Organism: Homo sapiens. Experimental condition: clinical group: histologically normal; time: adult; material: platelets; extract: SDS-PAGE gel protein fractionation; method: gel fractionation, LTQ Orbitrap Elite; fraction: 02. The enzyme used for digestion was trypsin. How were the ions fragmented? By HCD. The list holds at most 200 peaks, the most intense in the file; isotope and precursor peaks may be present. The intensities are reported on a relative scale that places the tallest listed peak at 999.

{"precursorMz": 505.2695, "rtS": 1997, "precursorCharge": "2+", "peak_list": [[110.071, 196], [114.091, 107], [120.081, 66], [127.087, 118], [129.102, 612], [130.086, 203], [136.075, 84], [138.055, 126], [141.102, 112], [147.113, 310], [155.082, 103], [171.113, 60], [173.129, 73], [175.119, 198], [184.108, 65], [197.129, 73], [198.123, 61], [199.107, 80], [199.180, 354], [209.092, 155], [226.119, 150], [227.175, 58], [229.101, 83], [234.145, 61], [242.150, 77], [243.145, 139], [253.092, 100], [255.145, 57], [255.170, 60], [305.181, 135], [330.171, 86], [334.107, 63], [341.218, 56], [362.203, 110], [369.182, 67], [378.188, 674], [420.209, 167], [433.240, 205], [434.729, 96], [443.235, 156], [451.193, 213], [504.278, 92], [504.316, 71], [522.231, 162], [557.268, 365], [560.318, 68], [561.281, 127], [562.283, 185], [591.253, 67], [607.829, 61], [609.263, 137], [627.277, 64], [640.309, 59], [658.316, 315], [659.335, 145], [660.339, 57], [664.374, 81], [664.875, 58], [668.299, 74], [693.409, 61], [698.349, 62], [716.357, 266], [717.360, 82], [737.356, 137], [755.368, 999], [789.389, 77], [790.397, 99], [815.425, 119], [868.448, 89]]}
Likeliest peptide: [Acetyl]-VLPTHDASK, 99%
Formula: C44H72N12O15; Monoisotopic mass: 1008.5240 Da; Mass error: +0.4 ppm; Stretches of unproven order: none
Explained peaks: 755.368 -> y7, 378.188 -> y7^2, 129.102 -> y1-H2O, 557.268 -> y5, 658.316 -> y6, 147.113 -> y1, 451.193 -> internal PTHD, 130.086 -> y1-NH3, 110.071 -> imm(H), 420.209 -> y4, 522.231 -> internal PTHDA, 609.263 -> internal PTHDAS, 737.356 -> y7-H2O, 305.181 -> y3, 114.091 -> a1, 253.092 -> internal HD, 434.729 -> y8^2, 868.448 -> y8, 199.107 -> internal PT, 369.182 -> y7-H2O^2, 234.145 -> y2, 255.170 -> b2, 171.113 -> internal PT-CO, 640.309 -> y6-H2O, 227.175 -> a2